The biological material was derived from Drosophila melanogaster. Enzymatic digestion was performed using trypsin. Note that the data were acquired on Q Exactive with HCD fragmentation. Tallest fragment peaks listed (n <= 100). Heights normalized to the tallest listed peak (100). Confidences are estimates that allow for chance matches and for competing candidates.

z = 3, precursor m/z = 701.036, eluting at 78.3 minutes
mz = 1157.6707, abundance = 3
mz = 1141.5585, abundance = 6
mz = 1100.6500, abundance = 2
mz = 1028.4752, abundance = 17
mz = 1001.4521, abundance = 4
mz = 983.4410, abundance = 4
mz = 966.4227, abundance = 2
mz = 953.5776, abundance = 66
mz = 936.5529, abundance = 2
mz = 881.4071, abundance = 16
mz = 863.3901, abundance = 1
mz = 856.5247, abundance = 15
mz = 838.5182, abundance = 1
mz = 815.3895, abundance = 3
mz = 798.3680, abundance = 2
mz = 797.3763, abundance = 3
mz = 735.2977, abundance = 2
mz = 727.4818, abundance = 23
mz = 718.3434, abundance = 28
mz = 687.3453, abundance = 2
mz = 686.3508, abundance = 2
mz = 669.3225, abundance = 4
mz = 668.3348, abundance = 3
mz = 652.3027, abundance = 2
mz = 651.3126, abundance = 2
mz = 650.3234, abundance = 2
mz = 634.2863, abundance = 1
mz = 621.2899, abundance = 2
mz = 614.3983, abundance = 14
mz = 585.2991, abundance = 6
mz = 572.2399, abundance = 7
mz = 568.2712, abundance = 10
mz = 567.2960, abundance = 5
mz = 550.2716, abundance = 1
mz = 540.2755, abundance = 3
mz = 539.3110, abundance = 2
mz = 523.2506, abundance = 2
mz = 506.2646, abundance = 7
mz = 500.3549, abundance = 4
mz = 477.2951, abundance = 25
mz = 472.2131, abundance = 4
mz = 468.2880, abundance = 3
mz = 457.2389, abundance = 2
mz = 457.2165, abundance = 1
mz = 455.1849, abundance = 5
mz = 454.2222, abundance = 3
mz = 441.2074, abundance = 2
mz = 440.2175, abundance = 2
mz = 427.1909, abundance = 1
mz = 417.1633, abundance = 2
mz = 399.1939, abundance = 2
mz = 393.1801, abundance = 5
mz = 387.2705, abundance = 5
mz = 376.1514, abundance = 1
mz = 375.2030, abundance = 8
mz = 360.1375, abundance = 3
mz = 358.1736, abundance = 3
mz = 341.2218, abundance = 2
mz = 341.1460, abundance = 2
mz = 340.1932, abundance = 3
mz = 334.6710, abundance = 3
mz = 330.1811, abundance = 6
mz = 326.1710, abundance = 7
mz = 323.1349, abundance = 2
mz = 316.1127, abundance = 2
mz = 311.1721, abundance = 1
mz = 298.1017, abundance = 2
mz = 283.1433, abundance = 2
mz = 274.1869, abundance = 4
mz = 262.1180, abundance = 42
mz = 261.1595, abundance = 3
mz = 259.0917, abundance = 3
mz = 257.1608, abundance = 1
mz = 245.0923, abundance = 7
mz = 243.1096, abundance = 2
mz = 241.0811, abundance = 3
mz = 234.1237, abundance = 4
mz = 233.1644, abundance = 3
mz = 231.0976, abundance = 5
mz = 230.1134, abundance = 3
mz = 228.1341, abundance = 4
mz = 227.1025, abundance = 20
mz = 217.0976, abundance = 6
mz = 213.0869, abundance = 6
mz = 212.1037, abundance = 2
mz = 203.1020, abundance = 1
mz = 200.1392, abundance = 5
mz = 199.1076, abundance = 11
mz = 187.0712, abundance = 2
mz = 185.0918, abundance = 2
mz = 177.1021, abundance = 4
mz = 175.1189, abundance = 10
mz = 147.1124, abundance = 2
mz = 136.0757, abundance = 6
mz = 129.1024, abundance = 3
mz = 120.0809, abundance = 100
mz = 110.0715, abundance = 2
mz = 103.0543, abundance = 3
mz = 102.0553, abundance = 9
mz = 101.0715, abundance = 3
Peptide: QTQNITEEGFPEINLLVR
Certainty: firm, 99%
Could also be: none
Modifications: none; Calculated monoisotopic mass: 2100.0851 Da; Share of listed intensity explained: 64%; Backbone bonds with an ion: 16 of 17; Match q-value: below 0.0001; Protein's organism: Drosophila melanogaster
Peak annotations: a1 = 101.0715, imm E = 102.0553, imm F = 120.0809, y1 = 175.1189, int. EG = 187.0712, int. PE-CO = 199.1076, int. NI-CO = 200.1392, int. TE-CO = 203.1020, b2-H2O = 212.1037, b2-NH3 = 213.0869, int. PE = 227.1025, int. NI = 228.1341, b2 = 230.1134, int. TE = 231.0976, int. EE-H2O = 241.0811, int. QN = 243.1096, y2-NH3 = 257.1608, int. EE = 259.0917, y2 = 274.1869, int. EEG-H2O = 298.1017, int. EEG = 316.1127, a3 = 330.1811, b3-NH3 = 341.1460, b3 = 358.1736, int. TEE = 360.1375, y3 = 387.2705, int. TEEG = 417.1633, b4-NH3 = 455.1849, int. TQNI = 457.2389, y8-H2O^2 = 468.2880, b4 = 472.2131, y8^2 = 477.2951, y4 = 500.3549, b5-NH3 = 568.2712, b5 = 585.2991, y5 = 614.3983, b6-H2O = 668.3348, b6-NH3 = 669.3225, b6 = 686.3508, y6 = 727.4818, b7-H2O = 797.3763, b7-NH3 = 798.3680, b7 = 815.3895, y7-H2O = 838.5182, y7 = 856.5247, y8-NH3 = 936.5529, y8 = 953.5776, b9-H2O = 983.4410, b9 = 1001.4521, y9 = 1100.6500, y10 = 1157.6707